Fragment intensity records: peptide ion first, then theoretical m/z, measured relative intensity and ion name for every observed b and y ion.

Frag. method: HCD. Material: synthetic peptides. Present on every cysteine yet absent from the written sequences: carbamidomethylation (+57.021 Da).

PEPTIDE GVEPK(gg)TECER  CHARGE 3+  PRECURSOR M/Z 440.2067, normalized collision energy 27
157.097 27 b(2)
175.119 7 y(1)
286.140 3 b(3)
304.162 5 y(2)
464.192 16 y(3)
468.714 7 y(6)++
508.229 8 b(8)++
517.240 100 y(7)++
572.751 31 b(9)++
581.761 1 y(8)++
593.235 13 y(4)
694.282 26 y(5)
936.420 5 y(6)

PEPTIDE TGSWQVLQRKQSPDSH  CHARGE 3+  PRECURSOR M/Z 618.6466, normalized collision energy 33
156.077 100 y(1)
159.076 51 b(2)
228.098 5 y(4)++
243.109 82 y(2)
246.108 13 b(3)
358.136 6 y(3)
432.188 6 b(4)
455.188 31 y(4)
477.741 12 y(8)++
541.771 18 y(9)++
542.221 26 y(5)
560.246 5 b(5)
598.313 65 y(10)++
647.847 79 y(11)++
656.860 5 b(11)++
659.315 3 b(6)
670.279 5 y(6)
700.376 3 b(12)++
711.876 67 y(12)++
798.374 6 y(7)
804.916 28 y(13)++
806.416 7 b(14)++
848.432 22 y(14)++
849.932 2 b(15)++
876.942 16 y(15)++
1082.534 4 y(9)
1184.653 2 b(10)
1195.618 6 y(10)
1294.686 4 y(11)

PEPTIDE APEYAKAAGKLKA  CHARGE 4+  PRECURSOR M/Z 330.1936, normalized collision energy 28
166.121 2 y(3)++
169.097 5 b(2)
218.150 25 y(2)
258.679 7 y(5)++
294.197 20 y(6)++
298.140 3 b(3)
329.716 21 y(7)++
330.671 19 b(6)++
331.234 19 y(3)
340.878 4 y(10)+++
366.190 6 b(7)++
383.892 4 y(11)+++
393.763 19 y(8)++
410.240 4 b(12)+++
416.243 100 y(12)+++
429.282 17 y(9)++
459.329 4 y(4)
461.203 19 b(4)
510.814 32 y(10)++
516.350 33 y(5)
575.335 28 y(11)++
587.388 32 y(6)
658.425 29 y(7)
660.335 2 b(6)
731.372 1 b(7)
786.520 6 y(8)
857.557 4 y(9)

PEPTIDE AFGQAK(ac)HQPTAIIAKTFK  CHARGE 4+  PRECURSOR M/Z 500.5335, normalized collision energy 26
147.113 3 y(1)
219.113 13 b(2)
276.134 2 b(3)
354.226 4 y(6)++
395.229 3 y(3)
410.768 5 y(7)++
452.266 1 y(12)+++
508.968 2 y(13)+++
523.324 3 y(4)
532.647 11 y(14)+++
545.337 10 y(10)++
554.780 2 b(10)++
575.333 3 y(15)+++
594.340 100 y(16)+++
609.366 1 y(11)++
643.363 17 y(17)+++
677.896 7 y(12)++
707.445 16 y(6)
762.948 3 y(13)++
798.467 15 y(14)++
820.529 7 y(7)
891.566 9 y(8)
992.614 1 y(9)
1089.667 4 y(10)